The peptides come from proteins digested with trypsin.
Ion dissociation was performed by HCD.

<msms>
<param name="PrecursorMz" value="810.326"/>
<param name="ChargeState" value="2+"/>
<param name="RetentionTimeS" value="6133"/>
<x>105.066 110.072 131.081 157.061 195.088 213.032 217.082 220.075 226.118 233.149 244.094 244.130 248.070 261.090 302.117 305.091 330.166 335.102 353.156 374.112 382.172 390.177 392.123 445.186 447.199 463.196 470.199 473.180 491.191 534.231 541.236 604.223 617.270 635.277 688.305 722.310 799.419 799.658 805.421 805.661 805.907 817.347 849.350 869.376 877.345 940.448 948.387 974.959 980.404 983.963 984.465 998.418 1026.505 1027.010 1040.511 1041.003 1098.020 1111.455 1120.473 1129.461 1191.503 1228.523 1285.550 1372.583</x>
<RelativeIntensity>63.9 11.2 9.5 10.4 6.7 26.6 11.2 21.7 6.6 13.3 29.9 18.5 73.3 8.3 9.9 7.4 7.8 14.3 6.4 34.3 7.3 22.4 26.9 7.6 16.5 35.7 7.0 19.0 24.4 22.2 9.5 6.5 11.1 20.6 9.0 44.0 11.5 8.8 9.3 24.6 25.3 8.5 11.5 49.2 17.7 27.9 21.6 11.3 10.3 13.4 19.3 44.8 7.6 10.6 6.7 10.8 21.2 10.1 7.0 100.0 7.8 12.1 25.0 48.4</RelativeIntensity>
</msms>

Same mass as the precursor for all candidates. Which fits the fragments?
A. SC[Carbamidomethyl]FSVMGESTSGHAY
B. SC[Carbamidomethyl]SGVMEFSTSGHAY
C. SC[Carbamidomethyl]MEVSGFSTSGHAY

SC[Carbamidomethyl]SGVMEFSTSGHAY, candidate B. The b and y ion matches total 7 for A, 15 for B and 8 for C.

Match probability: 0.99
Assignments:
* 390.177 = y3
* 447.199 = y4
* 534.231 = y5
* 635.277 = y6
* 722.310 = y7
* 869.376 = y8
* 998.418 = y9
* 1129.461 = y10
* 1228.523 = y11
* 1285.550 = y12
* 1372.583 = y13
* 248.070 = b2
* 335.102 = b3
* 392.123 = b4
* 491.191 = b5
* 617.270 = y6-H2O
* 980.404 = y9-H2O
* 1111.455 = y10-H2O
* 374.112 = b4-H2O
* 473.180 = b5-H2O
* 604.223 = b6-H2O
* 220.075 = a2
* 463.196 = a5
* 195.088 = int GH
* 226.118 = int SGV-H2O
* 244.130 = int SGV
* 261.090 = int ME
* 305.091 = int C[Carbamidomethyl]SG
* 353.156 = int SGHA
* 110.072 = immonium H